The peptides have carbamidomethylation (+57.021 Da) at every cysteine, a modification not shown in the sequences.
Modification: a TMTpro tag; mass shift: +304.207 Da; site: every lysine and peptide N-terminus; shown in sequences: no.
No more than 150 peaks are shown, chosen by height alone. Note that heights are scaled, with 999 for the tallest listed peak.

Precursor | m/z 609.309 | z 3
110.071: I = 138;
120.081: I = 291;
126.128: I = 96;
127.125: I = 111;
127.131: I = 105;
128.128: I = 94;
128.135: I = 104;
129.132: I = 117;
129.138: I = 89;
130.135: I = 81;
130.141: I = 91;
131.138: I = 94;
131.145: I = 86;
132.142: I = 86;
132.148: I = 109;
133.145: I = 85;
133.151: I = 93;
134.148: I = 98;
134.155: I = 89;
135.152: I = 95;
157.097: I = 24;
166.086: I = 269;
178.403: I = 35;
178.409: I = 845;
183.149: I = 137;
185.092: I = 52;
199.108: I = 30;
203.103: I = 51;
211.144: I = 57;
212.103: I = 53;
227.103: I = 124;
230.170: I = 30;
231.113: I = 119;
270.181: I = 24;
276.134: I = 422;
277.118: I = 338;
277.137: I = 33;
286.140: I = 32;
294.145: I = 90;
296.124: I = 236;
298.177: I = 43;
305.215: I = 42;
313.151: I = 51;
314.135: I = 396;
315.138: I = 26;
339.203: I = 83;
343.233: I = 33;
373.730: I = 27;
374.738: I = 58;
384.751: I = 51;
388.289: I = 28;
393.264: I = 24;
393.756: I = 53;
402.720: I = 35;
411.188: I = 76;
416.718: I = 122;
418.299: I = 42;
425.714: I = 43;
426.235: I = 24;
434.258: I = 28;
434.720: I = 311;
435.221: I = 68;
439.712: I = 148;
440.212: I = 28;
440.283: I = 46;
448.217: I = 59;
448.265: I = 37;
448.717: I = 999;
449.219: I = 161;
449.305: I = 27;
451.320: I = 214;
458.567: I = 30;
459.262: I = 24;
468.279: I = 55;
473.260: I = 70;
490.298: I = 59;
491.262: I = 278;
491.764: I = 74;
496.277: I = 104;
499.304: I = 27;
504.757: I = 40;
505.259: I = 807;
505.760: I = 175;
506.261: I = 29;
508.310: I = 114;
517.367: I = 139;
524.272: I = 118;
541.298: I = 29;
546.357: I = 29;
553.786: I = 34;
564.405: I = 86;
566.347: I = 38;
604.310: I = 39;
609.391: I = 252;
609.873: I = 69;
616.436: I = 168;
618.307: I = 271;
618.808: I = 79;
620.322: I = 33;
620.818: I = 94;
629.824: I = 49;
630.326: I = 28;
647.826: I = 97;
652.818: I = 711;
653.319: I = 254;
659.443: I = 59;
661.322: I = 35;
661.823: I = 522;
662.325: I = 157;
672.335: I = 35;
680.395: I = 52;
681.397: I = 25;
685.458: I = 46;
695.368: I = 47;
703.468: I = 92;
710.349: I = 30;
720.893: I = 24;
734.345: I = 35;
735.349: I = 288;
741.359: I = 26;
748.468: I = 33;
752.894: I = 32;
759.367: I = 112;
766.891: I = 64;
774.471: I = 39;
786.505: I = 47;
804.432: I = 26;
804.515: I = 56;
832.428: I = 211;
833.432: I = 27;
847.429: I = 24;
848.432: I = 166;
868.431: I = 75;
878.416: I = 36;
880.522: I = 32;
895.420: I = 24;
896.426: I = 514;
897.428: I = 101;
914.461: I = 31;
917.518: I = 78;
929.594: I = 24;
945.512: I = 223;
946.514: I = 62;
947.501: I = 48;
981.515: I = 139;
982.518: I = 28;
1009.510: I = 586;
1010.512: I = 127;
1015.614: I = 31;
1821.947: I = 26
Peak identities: 166.086 -> y1, 294.145 -> y2, 468.279 -> b1, 672.335 -> b3, 759.367 -> b4, 896.426 -> b5, 448.717 -> b5^2, 1009.510 -> b6, 505.259 -> b6^2, 553.786 -> b7^2, 618.307 -> b8^2, 661.823 -> b9^2, 710.349 -> b10^2, 766.891 -> b11^2, 276.134 -> y2-H2O, 277.118 -> y2-NH3, 695.368 -> b4-CH4SO, 741.359 -> b4-H2O, 832.428 -> b5-CH4SO, 878.416 -> b5-H2O, 439.712 -> b5-H2O^2, 945.512 -> b6-CH4SO, 652.818 -> b9-H2O^2, 440.283 -> a1, 868.431 -> a5, 981.515 -> a6, 157.097 -> SP-CO internal, 183.149 -> IP-CO internal, 185.092 -> SP internal, 199.108 -> PE-CO internal, 211.144 -> IP internal, 227.103 -> PE internal, 296.124 -> PES-H2O internal, 298.177 -> SPL internal, 314.135 -> PES internal, 339.203 -> PLQ internal, 411.188 -> PESP internal, 426.235 -> SPLQ internal, 524.272 -> PESPL internal, 110.071 -> H immonium, 120.081 -> F immonium, 305.215 -> intact tag, 126.128 -> reporter, 127.125 -> reporter, 127.131 -> reporter, 128.128 -> reporter, 128.135 -> reporter, 129.132 -> reporter, 129.138 -> reporter, 130.135 -> reporter, 130.141 -> reporter, 131.138 -> reporter, 131.145 -> reporter, 132.142 -> reporter, 132.148 -> reporter, 133.145 -> reporter, 133.151 -> reporter, 134.148 -> reporter, 134.155 -> reporter, 135.152 -> reporter, 277.137 -> y2-H2O isotope, 315.138 -> PES internal isotope, 440.212 -> b5-H2O^2 isotope, 449.219 -> b5^2 isotope, 505.760 -> b6^2 isotope, 506.261 -> b6^2 2nd isotope, 618.808 -> b8^2 isotope, 653.319 -> b9-H2O^2 isotope, 662.325 -> b9^2 isotope, 833.432 -> b5-CH4SO isotope, 897.428 -> b5 isotope, 946.514 -> b6-CH4SO isotope, 982.518 -> a6 isotope, 1010.512 -> b6 isotope
Candidate peptides:
1. YM[+15.9949]GSHIPESPLQF [very strong]
Modified residues: oxidation on M2 | Monoisotopic mass: 1824.9041 Da | Intensity explained: 67% | Backbone bonds with an ion: 11 of 12 | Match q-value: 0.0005 | Order not shown by the fragments: M2-G3

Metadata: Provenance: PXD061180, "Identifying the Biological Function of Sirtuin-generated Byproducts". Species: Homo sapiens. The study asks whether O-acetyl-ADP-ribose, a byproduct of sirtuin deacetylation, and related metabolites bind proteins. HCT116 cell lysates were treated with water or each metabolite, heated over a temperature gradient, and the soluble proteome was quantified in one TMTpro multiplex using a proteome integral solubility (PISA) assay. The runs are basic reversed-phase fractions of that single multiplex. Sample conditions: strain: HCT116; material: cell lysate; extract: soluble fraction after 48-58 °C heat gradient; multiplexed treatments: water control, O-acetyl-ADP-ribose, ADP-ribose, nicotinamide, NAD, AMP (1 mM each). Proteolysis: trypsin. Fragmentation was carried out by HCD, with Orbitrap Fusion Lumos as the instrument.